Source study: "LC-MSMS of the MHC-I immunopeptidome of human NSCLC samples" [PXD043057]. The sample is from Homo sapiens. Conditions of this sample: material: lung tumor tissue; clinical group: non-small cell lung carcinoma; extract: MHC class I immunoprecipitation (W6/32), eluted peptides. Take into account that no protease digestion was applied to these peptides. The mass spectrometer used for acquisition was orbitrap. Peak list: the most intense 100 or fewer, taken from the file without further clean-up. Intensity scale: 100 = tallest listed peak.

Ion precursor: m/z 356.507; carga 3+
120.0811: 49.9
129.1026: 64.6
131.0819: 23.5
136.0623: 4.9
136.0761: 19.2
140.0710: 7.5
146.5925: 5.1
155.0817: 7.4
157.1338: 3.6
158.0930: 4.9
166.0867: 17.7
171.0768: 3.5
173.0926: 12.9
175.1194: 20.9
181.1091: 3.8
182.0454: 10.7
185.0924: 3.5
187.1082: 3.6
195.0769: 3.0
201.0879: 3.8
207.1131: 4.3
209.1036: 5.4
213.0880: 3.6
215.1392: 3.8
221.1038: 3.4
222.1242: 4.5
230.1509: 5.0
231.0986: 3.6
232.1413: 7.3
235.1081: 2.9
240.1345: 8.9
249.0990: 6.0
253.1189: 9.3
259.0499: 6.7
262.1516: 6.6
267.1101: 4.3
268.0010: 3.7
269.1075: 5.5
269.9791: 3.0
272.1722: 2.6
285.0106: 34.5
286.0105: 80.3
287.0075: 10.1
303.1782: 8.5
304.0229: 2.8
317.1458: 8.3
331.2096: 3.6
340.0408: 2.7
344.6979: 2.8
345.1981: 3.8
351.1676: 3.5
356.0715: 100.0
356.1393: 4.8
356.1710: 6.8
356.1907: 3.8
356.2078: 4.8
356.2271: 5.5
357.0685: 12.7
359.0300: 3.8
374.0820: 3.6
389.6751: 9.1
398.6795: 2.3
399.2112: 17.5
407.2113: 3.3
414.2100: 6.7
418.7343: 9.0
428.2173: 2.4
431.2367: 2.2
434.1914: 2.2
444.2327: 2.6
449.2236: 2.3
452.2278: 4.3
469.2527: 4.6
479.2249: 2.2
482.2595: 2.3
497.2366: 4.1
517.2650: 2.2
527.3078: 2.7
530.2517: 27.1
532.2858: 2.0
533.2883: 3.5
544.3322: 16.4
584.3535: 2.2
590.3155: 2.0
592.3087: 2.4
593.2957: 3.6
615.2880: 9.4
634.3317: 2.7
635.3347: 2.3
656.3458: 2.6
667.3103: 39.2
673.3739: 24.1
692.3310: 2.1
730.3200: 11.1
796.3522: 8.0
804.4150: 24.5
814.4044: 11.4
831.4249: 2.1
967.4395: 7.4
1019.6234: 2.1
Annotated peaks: 175.1194 -> y1 +R; 262.1516 -> y2 +S; 399.2112 -> y3 +H; 530.2517 -> y4 +M; 667.3103 -> y5 +H; 796.3522 -> y6 +E; 398.6795 -> y6(2+); 158.0930 -> y1-NH3; 389.6751 -> y6-H2O(2+); 131.0819 -> a2
Best match: SALEHMHSR [almost certain]
Share of listed intensity explained: 16%; Bonds covered: 6 of 8; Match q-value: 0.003; Organism: Homo sapiens; Residues the ladder does not order: S1-L3